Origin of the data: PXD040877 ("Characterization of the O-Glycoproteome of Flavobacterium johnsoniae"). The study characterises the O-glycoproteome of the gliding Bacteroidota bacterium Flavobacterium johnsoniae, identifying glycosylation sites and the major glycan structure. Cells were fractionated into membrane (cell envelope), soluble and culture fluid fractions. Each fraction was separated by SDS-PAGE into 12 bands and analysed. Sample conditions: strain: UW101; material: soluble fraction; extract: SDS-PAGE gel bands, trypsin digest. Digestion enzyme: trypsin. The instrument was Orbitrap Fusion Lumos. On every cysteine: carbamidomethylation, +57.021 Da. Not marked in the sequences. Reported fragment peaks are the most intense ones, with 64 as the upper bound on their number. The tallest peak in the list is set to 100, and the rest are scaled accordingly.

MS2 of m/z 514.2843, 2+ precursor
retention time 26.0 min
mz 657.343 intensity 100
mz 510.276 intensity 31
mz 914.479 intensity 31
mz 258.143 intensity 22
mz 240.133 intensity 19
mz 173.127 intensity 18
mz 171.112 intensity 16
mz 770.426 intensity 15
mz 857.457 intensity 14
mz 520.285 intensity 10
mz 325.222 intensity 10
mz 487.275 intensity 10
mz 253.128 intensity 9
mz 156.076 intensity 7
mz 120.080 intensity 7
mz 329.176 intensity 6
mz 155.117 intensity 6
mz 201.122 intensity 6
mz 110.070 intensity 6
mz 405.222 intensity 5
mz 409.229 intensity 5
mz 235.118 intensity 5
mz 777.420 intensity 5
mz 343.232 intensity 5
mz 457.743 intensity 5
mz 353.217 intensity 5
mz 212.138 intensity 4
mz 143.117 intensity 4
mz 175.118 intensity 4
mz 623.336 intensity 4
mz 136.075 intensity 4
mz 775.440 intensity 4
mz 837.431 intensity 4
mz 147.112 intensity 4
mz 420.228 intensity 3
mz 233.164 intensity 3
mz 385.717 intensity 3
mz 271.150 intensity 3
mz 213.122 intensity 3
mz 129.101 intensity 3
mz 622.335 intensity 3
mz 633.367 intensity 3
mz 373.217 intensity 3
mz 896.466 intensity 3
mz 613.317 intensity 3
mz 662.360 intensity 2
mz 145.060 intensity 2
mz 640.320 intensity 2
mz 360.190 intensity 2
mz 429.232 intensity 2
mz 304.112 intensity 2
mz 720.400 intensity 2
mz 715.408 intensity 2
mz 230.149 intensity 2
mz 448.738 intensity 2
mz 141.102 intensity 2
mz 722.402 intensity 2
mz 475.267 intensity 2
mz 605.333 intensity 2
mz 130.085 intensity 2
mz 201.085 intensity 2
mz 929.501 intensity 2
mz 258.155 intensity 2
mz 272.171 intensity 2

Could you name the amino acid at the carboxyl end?
The residue is histidine (H).

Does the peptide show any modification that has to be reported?
No reportable modification.

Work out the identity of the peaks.
imm H at 110.070, imm F at 120.080, a_2 at 143.117, int. GS at 145.060, y_1 at 156.076, b_2 at 171.112, int. SI-CO at 173.127, int. SI at 201.122, a_3 at 230.149, y_2-H2O at 235.118, b_3-H2O at 240.133, y_2 at 253.128, b_3 at 258.143, int. TR at 258.155, y_5++ at 329.176, b_4-H2O at 353.217, y_6++ at 385.717, int. FTR at 405.222, y_3 at 409.229, y_7-H2O++ at 420.228, y_7++ at 429.232, y_8-H2O++ at 448.738, y_8++ at 457.743, y_4 at 510.276, y_5-NH3 at 640.320, y_5 at 657.343, y_6 at 770.426, b_7 at 775.440, y_7 at 857.457, y_8-H2O at 896.466, y_8 at 914.479

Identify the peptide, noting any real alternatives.
LGSIFTRPH (0.99)

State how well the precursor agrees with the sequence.
Calc. m/z 514.2878, error -6.8 ppm.

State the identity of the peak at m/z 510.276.
For m/z 510.276, the assignment is y_4: the last 4 residues (TRPH), charge 1+.

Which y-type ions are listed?
y1, y2, y3, y4, y5, y6, y7 and y8.